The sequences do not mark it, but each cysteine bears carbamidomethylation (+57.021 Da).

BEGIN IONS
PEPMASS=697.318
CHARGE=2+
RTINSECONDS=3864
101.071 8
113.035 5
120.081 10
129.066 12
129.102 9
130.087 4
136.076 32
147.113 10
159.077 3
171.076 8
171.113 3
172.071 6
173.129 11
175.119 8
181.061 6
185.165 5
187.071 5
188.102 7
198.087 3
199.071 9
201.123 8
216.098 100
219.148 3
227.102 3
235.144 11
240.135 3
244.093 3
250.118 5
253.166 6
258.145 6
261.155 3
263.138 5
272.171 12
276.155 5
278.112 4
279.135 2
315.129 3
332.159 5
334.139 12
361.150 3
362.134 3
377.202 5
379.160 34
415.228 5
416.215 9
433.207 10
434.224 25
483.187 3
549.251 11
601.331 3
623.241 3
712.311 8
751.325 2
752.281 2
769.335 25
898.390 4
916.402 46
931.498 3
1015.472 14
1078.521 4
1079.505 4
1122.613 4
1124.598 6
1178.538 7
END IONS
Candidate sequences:
- TNYVFGYDGTEK 0.99
Modified residues: none; Calculated monoisotopic mass: 1392.6198 Da; Explained intensity: 70%; Bond coverage: 10 of 11; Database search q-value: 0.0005; Measured neutral mass: 1392.621 Da
What each peak is:
216.098: b2
916.402: y8
379.160: b3
136.076: immonium Y
769.335: y7
434.224: y4
1015.472: y9
549.251: y5
235.144: int. YV-CO
120.081: immonium F
147.113: y1
199.071: b2-NH3
129.102: y1-H2O
416.215: y4-H2O
712.311: y6
1178.538: y10
188.102: a2
258.145: y2-H2O
263.138: int. YV
276.155: y2
250.118: int. NY-CO
377.202: y3
130.087: y1-NH3
278.112: int. NY
898.390: y8-H2O
361.150: b3-H2O
159.077: int. GT
198.087: b2-H2O
362.134: b3-NH3
483.187: int. FGYD
751.325: y7-H2O

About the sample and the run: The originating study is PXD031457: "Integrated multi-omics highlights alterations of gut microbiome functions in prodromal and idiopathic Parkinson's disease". Recorded for this sample: organism: human gut metagenome; material: feces. The digesting enzyme was trypsin. Data were collected on Q Exactive HF.